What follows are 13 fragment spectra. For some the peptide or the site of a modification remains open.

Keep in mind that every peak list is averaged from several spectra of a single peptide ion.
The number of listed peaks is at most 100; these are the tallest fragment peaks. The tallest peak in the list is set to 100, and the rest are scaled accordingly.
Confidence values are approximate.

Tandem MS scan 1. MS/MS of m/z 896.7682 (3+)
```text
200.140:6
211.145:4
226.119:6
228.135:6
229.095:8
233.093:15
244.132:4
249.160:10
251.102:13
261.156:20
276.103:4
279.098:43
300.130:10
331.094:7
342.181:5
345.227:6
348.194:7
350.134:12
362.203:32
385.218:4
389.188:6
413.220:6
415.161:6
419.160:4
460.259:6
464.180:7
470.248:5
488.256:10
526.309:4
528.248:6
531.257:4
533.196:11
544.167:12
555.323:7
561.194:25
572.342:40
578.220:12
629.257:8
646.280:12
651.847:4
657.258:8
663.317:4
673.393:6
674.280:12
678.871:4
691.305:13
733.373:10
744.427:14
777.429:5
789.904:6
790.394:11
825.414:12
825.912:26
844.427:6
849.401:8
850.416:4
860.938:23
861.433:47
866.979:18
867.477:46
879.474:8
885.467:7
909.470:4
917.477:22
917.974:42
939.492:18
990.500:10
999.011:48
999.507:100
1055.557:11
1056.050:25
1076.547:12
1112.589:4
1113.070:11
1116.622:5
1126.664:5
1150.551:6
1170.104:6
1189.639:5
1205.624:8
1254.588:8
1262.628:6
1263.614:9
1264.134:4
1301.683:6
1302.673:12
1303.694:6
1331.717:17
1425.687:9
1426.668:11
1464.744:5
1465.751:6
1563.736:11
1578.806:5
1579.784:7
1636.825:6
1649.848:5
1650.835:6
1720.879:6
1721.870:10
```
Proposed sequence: YDANNIYLAANYGETRN(deam)ATPITNK
Confidence in the match: very strong
Modifications: deamidation on N17 | Molecular formula: C117H178N32O41 | Source protein: Outer membrane porin F (ompF, P02931) | Taxon: Escherichia coli | Residues whose order the peaks leave open: Y1-D2, G13-E14, T15-N17, P20-I21, N23-K24
Matched peaks: 200.14 internal NI-CO; 211.15 internal PI; 228.14 internal NI; 229.10 internal NN; 244.13 y2-NH3; 251.10 a2; 261.16 y2; 279.10 b2; 300.13 internal ANN; 342.18 internal NNI; 348.19 internal YLA; 350.13 b3; 362.20 y3; 413.22 internal ANNI; 415.16 internal DANN; 464.18 b4; 555.32 y5-NH3; 561.19 b5-NH3; 572.34 y5; 578.22 b5; 651.85 y12 2+; 663.32 a6; 673.39 y6; 674.28 b6-NH3; 691.31 b6; 733.37 y13 2+; 744.43 y7; 790.39 y14 2+; 825.91 y15 2+; 861.43 y16 2+; 909.47 y17-NH3 2+; 917.97 y17 2+; 990.50 y18-H2O 2+; 999.51 y18 2+; 1056.05 y19 2+; 1113.07 y20 2+; 1116.62 y10; 1170.10 y21 2+; 1205.62 y22 2+; 1254.59 y23-NH3 2+; 1262.63 b23-H2O 2+; 1302.67 y12; 1303.69 y12 M+1; 1425.69 b13-H2O; 1426.67 b13-NH3; 1465.75 y13; 1579.78 y14; 1650.84 y15; 1721.87 y16

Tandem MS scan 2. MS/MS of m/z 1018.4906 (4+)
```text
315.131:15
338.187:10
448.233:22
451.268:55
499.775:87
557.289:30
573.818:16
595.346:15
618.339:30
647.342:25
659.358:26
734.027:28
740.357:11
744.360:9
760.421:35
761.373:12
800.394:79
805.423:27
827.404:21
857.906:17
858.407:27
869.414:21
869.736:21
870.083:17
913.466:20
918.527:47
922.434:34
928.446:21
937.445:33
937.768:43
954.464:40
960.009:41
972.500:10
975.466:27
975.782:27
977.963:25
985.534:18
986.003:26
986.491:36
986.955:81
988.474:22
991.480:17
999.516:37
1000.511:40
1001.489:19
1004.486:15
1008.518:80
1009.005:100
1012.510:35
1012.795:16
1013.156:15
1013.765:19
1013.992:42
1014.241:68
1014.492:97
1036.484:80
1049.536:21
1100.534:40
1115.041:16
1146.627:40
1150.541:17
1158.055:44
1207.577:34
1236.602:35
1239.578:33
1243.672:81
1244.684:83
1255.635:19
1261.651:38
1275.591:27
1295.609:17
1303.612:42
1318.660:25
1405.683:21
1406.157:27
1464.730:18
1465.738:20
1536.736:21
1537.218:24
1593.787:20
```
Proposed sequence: YQRPLFIVEN(deam)GFGAYDKVEEDGSINDDYRIDYLR
Confidence in the match: very strong
Modifications: deamidation on N10 | Molecular formula: C183H268N46O60 | Source protein: 6-phospho-beta-glucosidase BglA (bglA, Q46829) | Taxon: Escherichia coli | Residues whose order the peaks leave open: Y1-R3, P4-F6, V8-E9, G13-A14, G22-D26, Y28-D31, Y32-R34
Matched peaks: 448.23 b3; 451.27 y3; 499.78 y7 2+; 557.29 y8 2+; 573.82 b9 2+; 734.03 y18 3+; 800.39 y13 2+; 805.42 b6; 857.91 y14 2+; 858.41 y14 2+ M+1; 869.41 y22 3+; 869.74 y22 3+ M+1; 870.08 y22 3+ M+2; 918.53 b7; 922.43 y15 2+; 937.45 y24 3+; 937.77 y24 3+ M+1; 975.78 y25 3+; 977.96 y16-H2O 2+; 986.96 y16 2+; 991.48 b17-H2O 2+; 1000.51 b17 2+; 1013.99 precursor-H2O 4+; 1014.24 precursor-NH3 4+; 1014.49 precursor-NH3 4+ M+1; 1036.48 y17 2+; 1100.53 y18 2+; 1146.63 b9; 1158.06 y19 2+; 1207.58 b31 3+; 1236.60 b21 2+; 1239.58 y20 2+; 1243.67 b10-H2O; 1244.68 b10-H2O M+1; 1261.65 b10; 1303.61 y22 2+; 1318.66 b11; 1405.68 y24 2+; 1465.74 b12; 1537.22 b27 2+; 1593.79 b14

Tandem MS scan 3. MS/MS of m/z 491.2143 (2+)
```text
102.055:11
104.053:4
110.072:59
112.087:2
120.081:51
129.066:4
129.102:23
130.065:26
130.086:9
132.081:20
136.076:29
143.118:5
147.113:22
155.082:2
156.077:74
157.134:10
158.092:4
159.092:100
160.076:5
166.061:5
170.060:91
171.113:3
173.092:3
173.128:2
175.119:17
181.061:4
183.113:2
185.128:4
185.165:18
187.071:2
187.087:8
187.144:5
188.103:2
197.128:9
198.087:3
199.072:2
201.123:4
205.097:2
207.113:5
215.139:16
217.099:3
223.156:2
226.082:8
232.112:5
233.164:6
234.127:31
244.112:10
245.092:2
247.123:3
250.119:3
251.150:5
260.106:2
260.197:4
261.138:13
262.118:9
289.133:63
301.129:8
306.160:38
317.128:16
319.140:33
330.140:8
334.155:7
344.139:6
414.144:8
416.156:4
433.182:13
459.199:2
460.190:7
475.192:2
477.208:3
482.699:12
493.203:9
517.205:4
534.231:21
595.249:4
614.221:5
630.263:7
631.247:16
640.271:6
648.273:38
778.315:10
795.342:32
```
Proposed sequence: WFNTNYH
Confidence in the match: very strong
Modifications: none | Molecular formula: C47H56N12O12 | Source protein: 5-methyltetrahydropteroyltriglutamate--homocysteine methyltransferase (metE, P25665) | Taxon: Escherichia coli | Residues whose order the peaks leave open: none
Matched peaks: 110.07 Imm-H; 120.08 Imm-F; 136.08 Imm-Y; 156.08 y1; 159.09 Imm-W; 234.13 internal FN-CO; 262.12 internal FN; 301.13 y2-H2O; 306.16 a2; 319.14 y2; 330.14 internal NTN; 334.16 b2; 416.16 y3-NH3; 433.18 y3; 477.21 internal FNTN; 482.70 precursor-NH3 2+; 493.20 internal NTNY; 517.21 y4-NH3; 534.23 y4; 630.26 y5-H2O; 631.25 y5-NH3; 648.27 y5; 778.32 y6-NH3; 795.34 y6

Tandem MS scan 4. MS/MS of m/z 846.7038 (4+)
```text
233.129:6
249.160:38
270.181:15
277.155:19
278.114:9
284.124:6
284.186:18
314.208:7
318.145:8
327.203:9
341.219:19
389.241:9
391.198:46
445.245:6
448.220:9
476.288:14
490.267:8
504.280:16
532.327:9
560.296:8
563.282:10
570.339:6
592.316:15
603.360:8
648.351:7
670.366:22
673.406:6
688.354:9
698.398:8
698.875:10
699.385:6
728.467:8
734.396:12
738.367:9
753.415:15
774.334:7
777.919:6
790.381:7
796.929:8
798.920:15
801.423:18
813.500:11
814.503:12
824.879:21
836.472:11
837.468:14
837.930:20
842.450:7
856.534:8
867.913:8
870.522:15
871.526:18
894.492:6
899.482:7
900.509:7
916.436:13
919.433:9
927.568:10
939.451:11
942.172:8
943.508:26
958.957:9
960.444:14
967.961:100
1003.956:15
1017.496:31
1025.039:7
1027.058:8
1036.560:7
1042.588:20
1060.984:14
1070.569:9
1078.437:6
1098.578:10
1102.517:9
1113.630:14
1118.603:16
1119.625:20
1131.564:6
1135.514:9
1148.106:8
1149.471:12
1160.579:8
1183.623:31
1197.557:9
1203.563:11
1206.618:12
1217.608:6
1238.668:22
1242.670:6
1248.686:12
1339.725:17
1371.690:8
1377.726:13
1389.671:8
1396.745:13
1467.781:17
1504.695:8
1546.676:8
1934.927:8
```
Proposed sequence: YIGNIKLFASHSTIELPKGMPGEVLQHFTR
Confidence in the match: strong
Modifications: none | Molecular formula: C155H243N41O42S | Source protein: ATP-dependent RNA helicase DeaD (deaD, P0A9P6) | Taxon: Escherichia coli | Residues whose order the peaks leave open: Y1-I2, G3-N4, I5-H11, T13-L16, P17-K18, G19-M20, P21-E23, V24-L25, H27-R30
Matched peaks: 249.16 a2; 277.16 b2; 284.12 internal PGE; 341.22 internal VLQ; 448.22 b4; 560.30 y4; 592.32 y10 2+; 688.35 y5; 734.40 b20 3+; 798.92 y14 2+; 842.45 precursor-NH3 4+; 894.49 b16 2+; 899.48 b25 3+; 900.51 y7; 942.17 b26 3+; 1027.06 y18 2+; 1036.56 y28 3+; 1070.57 y19 2+; 1183.62 y10; 1242.67 b23 2+; 1339.73 b25-H2O 2+; 1371.69 y12

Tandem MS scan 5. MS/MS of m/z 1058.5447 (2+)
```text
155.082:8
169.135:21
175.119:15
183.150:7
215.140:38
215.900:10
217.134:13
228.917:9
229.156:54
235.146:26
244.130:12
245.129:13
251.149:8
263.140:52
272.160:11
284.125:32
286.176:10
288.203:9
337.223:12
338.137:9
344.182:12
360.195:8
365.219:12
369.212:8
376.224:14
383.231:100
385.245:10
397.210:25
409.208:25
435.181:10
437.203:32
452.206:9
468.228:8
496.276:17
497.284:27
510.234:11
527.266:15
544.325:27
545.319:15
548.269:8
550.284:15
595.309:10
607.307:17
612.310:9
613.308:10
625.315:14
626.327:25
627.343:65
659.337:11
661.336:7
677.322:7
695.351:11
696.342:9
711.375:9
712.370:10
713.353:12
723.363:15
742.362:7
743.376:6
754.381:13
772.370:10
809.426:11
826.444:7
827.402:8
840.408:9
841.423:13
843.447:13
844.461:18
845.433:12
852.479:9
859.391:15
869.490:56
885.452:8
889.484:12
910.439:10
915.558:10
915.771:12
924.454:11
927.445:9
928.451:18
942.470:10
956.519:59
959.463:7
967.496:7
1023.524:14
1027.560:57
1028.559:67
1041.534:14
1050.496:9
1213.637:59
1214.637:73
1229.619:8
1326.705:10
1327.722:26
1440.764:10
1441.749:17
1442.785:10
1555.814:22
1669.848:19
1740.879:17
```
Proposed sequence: YVIANNN(deam)LWASPLDQQLR
Confidence in the match: weak
Could also be: YVIANN(deam)NLWASPLDQQLR, very weak; YVIAN(deam)NNLWASPLDQQLR, very weak
The fragments leave the site open.
Source protein: Intermembrane transport lipoprotein PqiC (pqiC, P0AB10) | Taxon: Escherichia coli
Matched peaks under the best match: 175.12 y1; 235.15 a2; 245.13 b2-H2O; 263.14 b2; 288.20 y2; 369.21 internal ASPL; 376.22 b3; 544.33 y4; 607.31 y10 2+; 659.34 y5; 712.37 y12-H2O 2+; 772.37 b7-H2O; 852.48 y7-NH3; 869.49 y7; 885.45 b8-H2O; 956.52 y8; 1027.56 y9; 1028.56 y9 M+1; 1213.64 y10; 1214.64 y10 M+1; 1229.62 b11-H2O; 1326.71 y11; 1441.75 y12; 1555.81 y13; 1669.85 y14; 1740.88 y15

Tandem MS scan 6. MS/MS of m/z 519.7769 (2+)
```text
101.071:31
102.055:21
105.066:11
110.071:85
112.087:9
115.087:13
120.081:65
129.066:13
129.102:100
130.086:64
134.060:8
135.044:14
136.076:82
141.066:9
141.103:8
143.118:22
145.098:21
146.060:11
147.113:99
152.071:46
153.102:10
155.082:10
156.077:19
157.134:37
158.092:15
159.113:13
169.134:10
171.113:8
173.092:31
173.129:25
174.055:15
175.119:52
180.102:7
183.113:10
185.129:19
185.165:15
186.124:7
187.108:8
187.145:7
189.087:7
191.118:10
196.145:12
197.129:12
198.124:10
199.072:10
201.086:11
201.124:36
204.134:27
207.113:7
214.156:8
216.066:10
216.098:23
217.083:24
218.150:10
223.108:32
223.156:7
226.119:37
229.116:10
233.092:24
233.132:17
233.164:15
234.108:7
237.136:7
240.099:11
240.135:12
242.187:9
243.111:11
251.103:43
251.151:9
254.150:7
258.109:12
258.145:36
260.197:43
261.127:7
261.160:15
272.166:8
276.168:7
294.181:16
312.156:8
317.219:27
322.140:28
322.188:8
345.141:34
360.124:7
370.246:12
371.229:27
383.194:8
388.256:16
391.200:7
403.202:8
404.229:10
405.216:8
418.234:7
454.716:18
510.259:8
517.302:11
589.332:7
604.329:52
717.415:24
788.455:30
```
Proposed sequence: AY(ox)ALSEQLK
Confidence in the match: very strong
Modifications: oxidation on Y2 | Molecular formula: C46H75N11O16 | Source protein: Ketol-acid reductoisomerase (NADP(+)) (ilvC, P05793) | Taxon: Escherichia coli | Residues whose order the peaks leave open: A1-Y2
Matched peaks: 101.07 Imm-Q; 102.06 Imm-E; 129.10 y1-H2O; 130.09 y1-NH3; 136.08 Imm-Y; 147.11 y1; 223.11 a2; 233.09 b2-H2O; 242.19 y2-H2O; 251.10 b2; 254.15 internal ALS-H2O; 260.20 y2; 272.17 internal ALS; 322.14 b3; 345.14 internal SEQ; 370.25 y3-H2O; 371.23 y3-NH3; 388.26 y3; 517.30 y4; 604.33 y5; 717.42 y6; 788.46 y7

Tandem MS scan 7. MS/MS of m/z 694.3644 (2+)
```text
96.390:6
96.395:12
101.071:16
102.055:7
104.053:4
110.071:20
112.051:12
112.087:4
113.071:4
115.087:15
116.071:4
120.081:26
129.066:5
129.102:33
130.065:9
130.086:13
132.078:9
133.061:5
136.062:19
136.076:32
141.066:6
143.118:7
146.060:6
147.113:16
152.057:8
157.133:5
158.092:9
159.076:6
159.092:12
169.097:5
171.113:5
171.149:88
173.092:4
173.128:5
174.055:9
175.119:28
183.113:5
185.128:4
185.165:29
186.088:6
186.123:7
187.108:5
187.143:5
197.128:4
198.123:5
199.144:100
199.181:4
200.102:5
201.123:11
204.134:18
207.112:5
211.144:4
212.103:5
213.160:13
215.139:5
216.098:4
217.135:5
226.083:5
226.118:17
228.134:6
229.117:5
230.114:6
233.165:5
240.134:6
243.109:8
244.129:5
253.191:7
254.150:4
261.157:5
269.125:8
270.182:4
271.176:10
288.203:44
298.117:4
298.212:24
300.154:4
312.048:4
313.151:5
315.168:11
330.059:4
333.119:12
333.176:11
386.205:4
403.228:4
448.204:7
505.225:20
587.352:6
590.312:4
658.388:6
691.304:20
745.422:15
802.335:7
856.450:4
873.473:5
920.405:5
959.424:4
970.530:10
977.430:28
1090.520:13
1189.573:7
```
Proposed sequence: VVVLGTQWGDEGK
Confidence in the match: very strong
Modifications: none | Molecular formula: C62H98N16O20 | Source protein: Adenylosuccinate synthetase (purA, P0A7D4) | Taxon: Escherichia coli | Residues whose order the peaks leave open: T6-Q7
Matched peaks: 101.07 Imm-Q; 102.06 Imm-E; 129.10 y1-H2O; 130.09 y1-NH3; 147.11 y1; 159.09 Imm-W; 171.15 a2; 186.12 y2-H2O; 187.11 y2-NH3; 199.14 b2; 204.13 y2; 270.18 internal VLG; 298.21 b3; 315.17 y3-H2O; 333.18 y3; 448.20 y4; 505.23 y5; 691.30 y6; 802.34 y7-NH3; 920.41 y8; 959.42 y9-H2O; 977.43 y9; 1090.52 y10; 1189.57 y11

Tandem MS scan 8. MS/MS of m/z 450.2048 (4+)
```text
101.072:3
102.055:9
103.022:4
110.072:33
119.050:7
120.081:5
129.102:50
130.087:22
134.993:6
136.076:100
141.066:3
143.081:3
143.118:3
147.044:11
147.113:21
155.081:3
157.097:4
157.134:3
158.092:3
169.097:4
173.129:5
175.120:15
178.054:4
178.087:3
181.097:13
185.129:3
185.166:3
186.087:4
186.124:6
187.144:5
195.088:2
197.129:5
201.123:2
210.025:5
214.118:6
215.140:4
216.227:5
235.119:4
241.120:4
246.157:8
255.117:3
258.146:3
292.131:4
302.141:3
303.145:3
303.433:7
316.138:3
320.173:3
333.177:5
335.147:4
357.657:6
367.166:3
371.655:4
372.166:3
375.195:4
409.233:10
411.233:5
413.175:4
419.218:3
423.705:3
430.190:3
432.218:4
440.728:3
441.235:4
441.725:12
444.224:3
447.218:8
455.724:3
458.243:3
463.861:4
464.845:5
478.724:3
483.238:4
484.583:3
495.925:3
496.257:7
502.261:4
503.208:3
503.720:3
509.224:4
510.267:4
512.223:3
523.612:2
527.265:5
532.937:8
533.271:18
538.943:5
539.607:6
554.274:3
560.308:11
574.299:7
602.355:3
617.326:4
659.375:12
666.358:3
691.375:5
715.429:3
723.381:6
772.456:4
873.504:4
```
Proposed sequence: YRYANNDM(ox)HELEAR
Confidence in the match: very strong
Modifications: oxidation on M8 | Molecular formula: C75H112N24O26S | Residues whose order the peaks leave open: Y1-R2, N5-H9, E10-E12
Matched peaks: 102.06 Imm-E; 110.07 Imm-H; 136.08 Imm-Y; 158.09 y1-NH3; 175.12 y1; 246.16 y2; 303.15 b2-NH3; 320.17 b2; 483.24 b3; 554.27 b4; 617.33 y5

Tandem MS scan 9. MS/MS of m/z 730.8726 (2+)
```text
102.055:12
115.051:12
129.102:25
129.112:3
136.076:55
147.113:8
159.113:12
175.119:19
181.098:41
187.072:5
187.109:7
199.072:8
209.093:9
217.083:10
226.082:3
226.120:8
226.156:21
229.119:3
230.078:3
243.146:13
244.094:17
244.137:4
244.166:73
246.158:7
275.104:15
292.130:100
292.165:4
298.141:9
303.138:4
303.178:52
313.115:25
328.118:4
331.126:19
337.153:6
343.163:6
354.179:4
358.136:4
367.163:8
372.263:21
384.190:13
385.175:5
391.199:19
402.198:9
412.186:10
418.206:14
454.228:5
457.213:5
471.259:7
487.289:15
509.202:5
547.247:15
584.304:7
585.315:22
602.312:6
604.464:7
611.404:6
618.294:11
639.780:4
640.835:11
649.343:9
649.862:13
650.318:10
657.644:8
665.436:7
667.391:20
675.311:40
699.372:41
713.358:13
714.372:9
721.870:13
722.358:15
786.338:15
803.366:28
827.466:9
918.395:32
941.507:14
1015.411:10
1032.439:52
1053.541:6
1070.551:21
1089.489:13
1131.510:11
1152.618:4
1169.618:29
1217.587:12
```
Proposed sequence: YQVENKPDDKPK
Confidence in the match: very strong
Modifications: none | Molecular formula: C64H101N17O22 | Source protein: Putative lipoprotein AcfD homolog (yghJ, P0CK95) | Taxon: Escherichia coli | Residues whose order the peaks leave open: none
Matched peaks: 102.06 Imm-E; 129.10 y1-H2O; 136.08 Imm-Y; 147.11 y1; 226.08 internal EN-H2O; 226.16 y2-H2O; 229.12 internal VE; 243.15 internal NK; 244.09 internal EN; 244.17 y2; 275.10 b2-NH3; 292.13 b2; 328.12 internal PDD; 343.16 internal VEN; 372.26 y3; 391.20 b3; 471.26 y8 2+; 487.29 y4; 584.30 y5-H2O; 585.32 y10 2+; 602.31 y5; 640.84 y11-NH3 2+; 649.34 y11 2+; 699.37 y6; 721.87 precursor-H2O 2+; 722.36 precursor-NH3 2+; 827.47 y7; 941.51 y8; 1070.55 y9; 1089.49 b9; 1169.62 y10; 1217.59 b10

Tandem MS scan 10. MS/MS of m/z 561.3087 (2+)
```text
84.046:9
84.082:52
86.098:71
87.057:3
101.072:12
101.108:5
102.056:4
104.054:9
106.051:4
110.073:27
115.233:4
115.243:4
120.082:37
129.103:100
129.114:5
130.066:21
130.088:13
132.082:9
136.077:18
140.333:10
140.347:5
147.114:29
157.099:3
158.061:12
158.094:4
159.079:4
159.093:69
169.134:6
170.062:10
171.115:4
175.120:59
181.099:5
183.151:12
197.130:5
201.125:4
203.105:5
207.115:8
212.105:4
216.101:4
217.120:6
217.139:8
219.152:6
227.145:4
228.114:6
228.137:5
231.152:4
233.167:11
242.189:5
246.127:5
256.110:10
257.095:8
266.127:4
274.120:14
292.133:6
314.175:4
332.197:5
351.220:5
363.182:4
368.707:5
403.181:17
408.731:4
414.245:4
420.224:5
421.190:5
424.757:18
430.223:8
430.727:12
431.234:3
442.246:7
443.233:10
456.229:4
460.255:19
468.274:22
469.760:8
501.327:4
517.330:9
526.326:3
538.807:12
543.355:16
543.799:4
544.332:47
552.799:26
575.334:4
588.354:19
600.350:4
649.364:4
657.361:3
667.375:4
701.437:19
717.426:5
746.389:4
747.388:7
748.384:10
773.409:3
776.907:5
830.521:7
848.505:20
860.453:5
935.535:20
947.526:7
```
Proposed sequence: WSFIKQNAK
Confidence in the match: very strong
Modifications: none | Molecular formula: C53H80N14O13 | Residues whose order the peaks leave open: N7-A8
Matched peaks: 84.05 Imm-Q-NH3; 84.08 Imm-K-NH3; 86.10 Imm-L/I; 87.06 Imm-N; 101.07 Imm-Q; 101.11 Imm-K; 120.08 Imm-F; 129.10 y1-H2O; 130.09 y1-NH3; 147.11 y1; 159.09 Imm-W; 201.13 y2-NH3; 246.13 a2; 256.11 b2-H2O; 274.12 b2; 332.20 y3; 351.22 y6 2+; 403.18 b3-H2O; 421.19 b3; 424.76 y7 2+; 442.25 y4-H2O; 443.23 y4-NH3; 460.26 y4; 468.27 y8 2+; 552.80 precursor-NH3 2+; 588.35 y5; 701.44 y6; 773.41 b6-NH3; 848.51 y7; 935.54 y8

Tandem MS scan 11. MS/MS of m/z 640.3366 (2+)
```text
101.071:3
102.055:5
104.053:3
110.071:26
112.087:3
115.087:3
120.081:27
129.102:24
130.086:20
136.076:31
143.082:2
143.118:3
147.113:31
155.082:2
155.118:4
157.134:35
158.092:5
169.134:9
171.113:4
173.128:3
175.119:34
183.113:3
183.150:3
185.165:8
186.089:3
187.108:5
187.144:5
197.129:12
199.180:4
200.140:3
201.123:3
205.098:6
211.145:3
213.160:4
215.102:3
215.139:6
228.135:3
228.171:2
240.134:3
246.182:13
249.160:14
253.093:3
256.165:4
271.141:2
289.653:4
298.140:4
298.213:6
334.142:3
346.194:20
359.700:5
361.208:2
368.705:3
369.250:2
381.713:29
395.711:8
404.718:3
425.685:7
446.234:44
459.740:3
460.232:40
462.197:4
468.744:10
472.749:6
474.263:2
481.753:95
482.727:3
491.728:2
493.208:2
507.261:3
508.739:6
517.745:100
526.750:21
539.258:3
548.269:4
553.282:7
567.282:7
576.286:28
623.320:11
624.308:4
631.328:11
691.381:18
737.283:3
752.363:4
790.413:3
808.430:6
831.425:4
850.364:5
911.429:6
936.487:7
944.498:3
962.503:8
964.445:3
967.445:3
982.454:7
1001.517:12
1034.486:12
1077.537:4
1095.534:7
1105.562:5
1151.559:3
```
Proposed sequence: AILAAAGIAEDVK plus a potassium ion in place of a proton (+37.956 Da), site not determined
Confidence in the match: strong
Source protein: Small ribosomal subunit protein uS13 (rpsM, P0A7S9) | Taxon: Escherichia coli
Matched peaks: 102.06 Imm-E; 129.10 y1-H2O; 130.09 y1-NH3; 147.11 y1; 157.13 a2; 228.17 y2-H2O; 246.18 y2; 298.21 b3; 369.25 b4; 482.73 y10-H2O 2+; 491.73 y10 2+; 539.26 y11-H2O 2+; 548.27 y11 2+; 631.33 precursor-H2O 2+; 911.43 y9; 964.45 y10-H2O; 982.45 y10; 1034.49 b11; 1077.54 y11-H2O; 1095.53 y11

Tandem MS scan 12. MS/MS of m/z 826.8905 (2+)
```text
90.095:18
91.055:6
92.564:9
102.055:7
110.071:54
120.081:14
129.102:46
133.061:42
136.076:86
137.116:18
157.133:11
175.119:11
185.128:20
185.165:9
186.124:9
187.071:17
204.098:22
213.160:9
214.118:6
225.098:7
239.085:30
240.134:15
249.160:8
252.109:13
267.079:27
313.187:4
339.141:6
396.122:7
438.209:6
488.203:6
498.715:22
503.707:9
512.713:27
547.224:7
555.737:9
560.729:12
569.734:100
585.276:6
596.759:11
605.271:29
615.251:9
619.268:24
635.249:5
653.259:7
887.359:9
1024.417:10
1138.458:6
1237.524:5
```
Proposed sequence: YCEKEFSHNVVLAN
Confidence in the match: very strong
Modifications: none | Molecular formula: C73H109N19O23S | Source protein: Aspartate carbamoyltransferase regulatory chain (pyrI, P0A7F3) | Taxon: Escherichia coli | Residues whose order the peaks leave open: Y1-C2, K4-E5, F6-S7, V11-L12
Matched peaks: 102.06 Imm-E; 110.07 Imm-H; 120.08 Imm-F; 133.06 y1; 136.08 Imm-Y; 157.13 internal LA-CO; 185.13 internal LA; 185.17 internal VL-CO; 186.12 internal NV-CO; 187.07 y2-NH3; 204.10 y2; 213.16 internal VL; 214.12 internal NV; 225.10 internal SH; 239.09 a2; 252.11 internal HN; 267.08 b2; 313.19 internal NVV; 339.14 internal SHN; 396.12 b3; 438.21 internal SHNV; 503.71 b8-H2O 2+; 512.71 b8 2+; 560.73 b9-H2O 2+; 569.73 b9 2+; 619.27 b10 2+; 635.25 b5-H2O; 653.26 b5; 887.36 b7; 1024.42 b8; 1138.46 b9; 1237.52 b10

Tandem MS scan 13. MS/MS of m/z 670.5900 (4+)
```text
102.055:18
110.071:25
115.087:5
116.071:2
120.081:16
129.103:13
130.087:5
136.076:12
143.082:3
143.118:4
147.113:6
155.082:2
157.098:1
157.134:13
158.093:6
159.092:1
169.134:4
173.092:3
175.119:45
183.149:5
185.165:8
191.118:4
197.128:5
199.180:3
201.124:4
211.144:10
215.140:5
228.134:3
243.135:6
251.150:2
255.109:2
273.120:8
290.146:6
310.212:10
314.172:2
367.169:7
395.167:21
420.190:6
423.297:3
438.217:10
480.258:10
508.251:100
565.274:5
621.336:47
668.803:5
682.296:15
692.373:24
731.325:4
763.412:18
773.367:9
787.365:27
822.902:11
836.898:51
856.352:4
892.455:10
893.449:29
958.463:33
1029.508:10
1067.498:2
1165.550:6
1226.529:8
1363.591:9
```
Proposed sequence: AGEHIGICSVCSAHPLVIEAALAFDR
Confidence in the match: strong
Modifications: none | Molecular formula: C117H187N33O35S2 | Source protein: D-tagatose-1,6-bisphosphate aldolase subunit GatZ (gatZ, P0C8J8) | Taxon: Escherichia coli | Residues whose order the peaks leave open: A1-H4, I7-I18, L22-F24
Matched peaks: 102.06 Imm-E; 110.07 Imm-H; 115.09 internal AA-CO; 120.08 Imm-F; 143.08 internal AA; 158.09 y1-NH3; 175.12 y1; 183.15 internal PL-CO; 211.14 internal PL; 215.14 internal IE-CO; 243.14 internal IE; 251.15 internal HI; 273.12 y2-NH3; 290.15 y2; 310.21 internal PLV; 314.17 internal IEA; 367.17 a4; 395.17 b4; 420.19 y3-NH3; 423.30 internal PLVI; 438.22 y8-NH3 2+; 480.26 a5; 508.25 b5; 565.27 b6; 621.34 y5; 692.37 y6; 763.41 y7; 892.46 y8

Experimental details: The analysed material came from Escherichia coli. Note that fragmentation was by HCD.